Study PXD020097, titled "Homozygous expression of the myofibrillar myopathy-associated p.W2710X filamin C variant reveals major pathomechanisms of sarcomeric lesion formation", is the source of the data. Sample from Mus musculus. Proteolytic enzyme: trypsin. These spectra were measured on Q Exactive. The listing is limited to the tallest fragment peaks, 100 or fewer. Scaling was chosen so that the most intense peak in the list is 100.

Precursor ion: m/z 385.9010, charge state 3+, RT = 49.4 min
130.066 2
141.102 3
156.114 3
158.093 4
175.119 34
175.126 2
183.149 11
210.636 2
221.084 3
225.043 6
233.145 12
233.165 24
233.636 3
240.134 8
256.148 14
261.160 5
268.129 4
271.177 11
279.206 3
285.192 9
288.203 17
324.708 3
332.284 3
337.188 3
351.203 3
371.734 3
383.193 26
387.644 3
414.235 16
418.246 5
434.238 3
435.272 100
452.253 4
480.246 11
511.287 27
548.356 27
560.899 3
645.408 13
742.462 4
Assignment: (+57.02)-VKEPPIFIR (0.70); or another sequence or form (0.30)
Observed mass: 1154.681 Da
Fragment matches:
mz,ion
175.119,y1
288.203,y2
435.272,y3
548.356,y4
645.408,y5
742.462,y6
371.734,y6^2
285.192,b2
414.235,b3
511.287,b4
256.148,b4^2
158.093,y1-NH3
271.177,y2-NH3
418.246,y3-NH3
233.165,int. IF-CO
261.160,int. IF
452.253,int. KEPP